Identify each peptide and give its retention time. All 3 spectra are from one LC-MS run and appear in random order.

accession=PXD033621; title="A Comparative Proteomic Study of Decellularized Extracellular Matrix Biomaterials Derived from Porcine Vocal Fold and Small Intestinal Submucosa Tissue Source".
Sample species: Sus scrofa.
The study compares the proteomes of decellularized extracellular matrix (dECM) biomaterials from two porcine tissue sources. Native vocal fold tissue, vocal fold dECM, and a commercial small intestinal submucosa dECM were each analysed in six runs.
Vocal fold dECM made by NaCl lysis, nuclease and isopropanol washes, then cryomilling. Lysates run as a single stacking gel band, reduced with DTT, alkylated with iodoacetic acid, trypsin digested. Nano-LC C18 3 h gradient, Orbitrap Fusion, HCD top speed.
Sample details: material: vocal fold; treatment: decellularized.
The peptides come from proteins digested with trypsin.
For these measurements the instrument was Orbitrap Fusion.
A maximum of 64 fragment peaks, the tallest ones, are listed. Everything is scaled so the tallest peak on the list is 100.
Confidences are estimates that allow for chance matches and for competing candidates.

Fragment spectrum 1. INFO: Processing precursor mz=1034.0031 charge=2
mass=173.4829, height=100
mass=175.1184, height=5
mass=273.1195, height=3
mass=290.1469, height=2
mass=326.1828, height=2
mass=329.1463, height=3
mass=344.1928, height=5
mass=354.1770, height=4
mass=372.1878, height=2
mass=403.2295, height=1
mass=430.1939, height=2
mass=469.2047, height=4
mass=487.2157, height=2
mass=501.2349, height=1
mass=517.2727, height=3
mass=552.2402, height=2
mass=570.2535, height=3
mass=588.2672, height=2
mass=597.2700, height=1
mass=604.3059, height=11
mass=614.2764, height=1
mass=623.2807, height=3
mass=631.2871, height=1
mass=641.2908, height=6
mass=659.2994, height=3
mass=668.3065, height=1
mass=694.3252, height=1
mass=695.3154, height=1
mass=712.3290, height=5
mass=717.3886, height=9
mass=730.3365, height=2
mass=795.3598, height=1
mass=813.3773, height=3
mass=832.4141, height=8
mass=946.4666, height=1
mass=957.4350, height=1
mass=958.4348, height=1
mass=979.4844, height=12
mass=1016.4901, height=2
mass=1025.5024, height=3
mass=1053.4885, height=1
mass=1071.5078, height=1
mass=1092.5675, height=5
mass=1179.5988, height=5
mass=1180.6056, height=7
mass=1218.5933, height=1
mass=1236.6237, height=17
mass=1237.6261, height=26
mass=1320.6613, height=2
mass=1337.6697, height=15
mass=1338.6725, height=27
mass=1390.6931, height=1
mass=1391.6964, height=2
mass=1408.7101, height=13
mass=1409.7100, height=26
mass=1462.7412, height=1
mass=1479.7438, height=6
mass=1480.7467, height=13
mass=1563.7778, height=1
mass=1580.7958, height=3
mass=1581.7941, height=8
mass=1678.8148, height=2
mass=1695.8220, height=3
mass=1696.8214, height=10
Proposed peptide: GTGGVDTAATGSIFDISNLDR, probability 99%
What each peak is:
- 175.1184: y1
- 273.1195: b4
- 290.1469: y2
- 329.1463: int. GGVD
- 344.1928: a5
- 354.1770: b5-18
- 372.1878: b5
- 403.2295: y3
- 430.1939: int. DISN
- 469.2047: b6-18
- 487.2157: b6
- 517.2727: y4
- 570.2535: b7-18
- 588.2672: b7
- 604.3059: y5
- 641.2908: b8-18
- 659.2994: b8
- 712.3290: b9-18
- 717.3886: y6
- 730.3365: b9
- 813.3773: b10-18
- 832.4141: y7
- 957.4350: b12-18
- 958.4348: b12-18 isotope
- 979.4844: y8
- 1092.5675: y9
- 1179.5988: y10
- 1236.6237: y11
- 1337.6697: y12
- 1390.6931: y13-18
- 1391.6964: y13-18 isotope
- 1408.7101: y13
- 1479.7438: y14
- 1563.7778: y15-17
- 1580.7958: y15
- 1695.8220: y16
RT: 100.5 min

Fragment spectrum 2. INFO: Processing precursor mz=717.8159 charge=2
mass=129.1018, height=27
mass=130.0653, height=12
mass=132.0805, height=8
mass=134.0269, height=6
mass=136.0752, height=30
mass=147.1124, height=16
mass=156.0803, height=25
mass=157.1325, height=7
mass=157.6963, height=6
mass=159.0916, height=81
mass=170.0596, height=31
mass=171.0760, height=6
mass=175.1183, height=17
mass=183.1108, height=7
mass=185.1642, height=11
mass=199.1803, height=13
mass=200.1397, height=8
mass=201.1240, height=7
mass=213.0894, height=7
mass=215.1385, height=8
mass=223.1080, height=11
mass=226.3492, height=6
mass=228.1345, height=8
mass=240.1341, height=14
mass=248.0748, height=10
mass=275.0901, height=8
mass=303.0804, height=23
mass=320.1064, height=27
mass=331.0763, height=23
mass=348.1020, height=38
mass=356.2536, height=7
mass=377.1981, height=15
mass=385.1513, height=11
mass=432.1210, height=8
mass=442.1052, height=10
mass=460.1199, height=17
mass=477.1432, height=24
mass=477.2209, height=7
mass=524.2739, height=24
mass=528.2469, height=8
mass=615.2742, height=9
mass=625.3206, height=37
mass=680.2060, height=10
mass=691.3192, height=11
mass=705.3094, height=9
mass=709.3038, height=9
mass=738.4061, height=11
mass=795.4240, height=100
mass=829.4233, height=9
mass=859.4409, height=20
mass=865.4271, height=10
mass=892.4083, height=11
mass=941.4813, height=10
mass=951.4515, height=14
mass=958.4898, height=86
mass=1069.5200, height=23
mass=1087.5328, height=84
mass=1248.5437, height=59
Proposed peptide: WC[Carboxymethyl]EYGLTFTEK, probability 99%
What each peak is:
- 129.1018: y1-18
- 136.0752: imm. Y
- 147.1124: y1
- 159.0916: imm. W
- 215.1385: int. LT
- 320.1064: a2
- 348.1020: b2
- 377.1981: y3
- 477.1432: b3
- 524.2739: y4
- 625.3206: y5
- 709.3038: precursor-17^2+
- 738.4061: y6
- 795.4240: y7
- 958.4898: y8
- 1069.5200: y9-18
- 1087.5328: y9
- 1248.5437: y10
RT: 87.1 min

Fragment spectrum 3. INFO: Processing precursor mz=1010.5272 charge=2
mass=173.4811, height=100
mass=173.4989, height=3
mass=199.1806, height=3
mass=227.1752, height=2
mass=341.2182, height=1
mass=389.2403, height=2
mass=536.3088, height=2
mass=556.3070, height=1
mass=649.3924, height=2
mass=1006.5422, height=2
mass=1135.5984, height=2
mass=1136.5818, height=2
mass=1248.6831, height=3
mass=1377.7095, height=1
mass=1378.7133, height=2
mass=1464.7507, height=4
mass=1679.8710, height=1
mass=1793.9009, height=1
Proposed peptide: LINSQSELEDEILFLEK, probability 99%
What each peak is:
- 199.1806: a2
- 227.1752: b2
- 341.2182: b3
- 389.2403: y3
- 536.3088: y4
- 556.3070: b5
- 649.3924: y5
- 1006.5422: y8
- 1135.5984: y9
- 1248.6831: y10
- 1377.7095: y11
- 1378.7133: y11 isotope
- 1464.7507: y12
- 1679.8710: y14
- 1793.9009: y15
RT: 117.5 min